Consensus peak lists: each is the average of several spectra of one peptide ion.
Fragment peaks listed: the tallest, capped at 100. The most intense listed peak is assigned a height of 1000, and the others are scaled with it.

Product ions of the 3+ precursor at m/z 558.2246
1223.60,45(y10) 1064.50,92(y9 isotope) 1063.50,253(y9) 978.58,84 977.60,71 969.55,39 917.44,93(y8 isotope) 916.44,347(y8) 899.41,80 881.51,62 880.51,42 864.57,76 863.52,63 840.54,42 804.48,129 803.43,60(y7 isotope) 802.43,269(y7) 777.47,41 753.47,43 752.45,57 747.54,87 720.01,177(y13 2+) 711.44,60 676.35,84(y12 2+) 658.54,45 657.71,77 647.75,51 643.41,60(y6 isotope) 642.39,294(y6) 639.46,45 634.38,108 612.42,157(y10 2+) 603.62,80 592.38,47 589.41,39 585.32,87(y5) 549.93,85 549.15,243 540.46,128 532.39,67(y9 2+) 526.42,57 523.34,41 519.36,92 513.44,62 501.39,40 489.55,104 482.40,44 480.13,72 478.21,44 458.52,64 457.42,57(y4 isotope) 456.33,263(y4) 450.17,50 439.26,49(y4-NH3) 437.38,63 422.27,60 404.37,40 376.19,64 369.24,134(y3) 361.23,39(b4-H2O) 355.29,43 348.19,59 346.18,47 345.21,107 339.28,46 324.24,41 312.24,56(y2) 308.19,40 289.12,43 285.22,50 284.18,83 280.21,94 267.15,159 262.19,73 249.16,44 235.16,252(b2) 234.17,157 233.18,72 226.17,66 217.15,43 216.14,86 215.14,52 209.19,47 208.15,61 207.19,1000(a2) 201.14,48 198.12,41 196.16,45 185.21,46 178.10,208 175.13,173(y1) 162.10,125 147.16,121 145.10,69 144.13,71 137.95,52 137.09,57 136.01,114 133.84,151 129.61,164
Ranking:
* SFSGAC(cam)FNC(cam)GESGHR	almost certain, 99%
Modifications: carbamidomethylation on C6 and carbamidomethylation on C9 | Formula: C67H97N23O24S2 | Calculated monoisotopic mass: 1671.6518 Da | Residues whose order the peaks leave open: S1-F2, G4-A5

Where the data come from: The material is from Zea mays. Tandem mass spectra were obtained by HCD. Fragment m/z values are accurate only to about 0.5.